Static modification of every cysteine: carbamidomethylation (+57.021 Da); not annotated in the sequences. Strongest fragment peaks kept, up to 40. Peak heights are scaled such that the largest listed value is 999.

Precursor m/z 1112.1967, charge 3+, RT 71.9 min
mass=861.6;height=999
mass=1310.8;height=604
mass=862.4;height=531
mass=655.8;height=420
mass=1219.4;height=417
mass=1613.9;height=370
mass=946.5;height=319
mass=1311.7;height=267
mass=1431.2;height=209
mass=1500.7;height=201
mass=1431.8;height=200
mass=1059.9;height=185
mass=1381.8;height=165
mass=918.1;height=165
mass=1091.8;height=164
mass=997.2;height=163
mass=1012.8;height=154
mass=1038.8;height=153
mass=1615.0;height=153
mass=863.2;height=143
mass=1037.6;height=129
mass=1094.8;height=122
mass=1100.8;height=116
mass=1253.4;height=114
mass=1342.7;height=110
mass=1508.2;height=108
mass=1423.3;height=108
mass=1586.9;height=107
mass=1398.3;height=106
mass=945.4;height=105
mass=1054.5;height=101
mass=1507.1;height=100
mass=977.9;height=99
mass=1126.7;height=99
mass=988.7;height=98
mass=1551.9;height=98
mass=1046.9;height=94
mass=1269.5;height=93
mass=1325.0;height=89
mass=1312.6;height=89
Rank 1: VCAQP(+15.99)DLVNETVTGLPDGAAPTGTEYETLTAK (long shot, 30%)
Peaks accounted for:
861.6 → y17^2+
1310.8 → y12
655.8 → y12^2+
1613.9 → b15
946.5 → y19^2+
1311.7 → y12 isotope
1500.7 → b14
1381.8 → y13
918.1 → y18^2+
997.2 → y20^2+
1615.0 → b15 isotope
1037.6 → y9-H2O or y21-H2O^2+
1342.7 → b12
977.9 → b19^2+
1046.9 → y21^2+
1325.0 → y26^2+

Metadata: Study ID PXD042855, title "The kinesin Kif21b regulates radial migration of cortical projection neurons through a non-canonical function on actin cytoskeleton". Species sampled: Mus musculus. The sample: material: brain cortex; time: embryonic day 18. The protein sample was treated with trypsin for digestion. The fragmentation method was CID, and the measurements were made on Orbitrap Exploris 480. Low-resolution MS/MS; allow 0.5 m/z on fragment masses.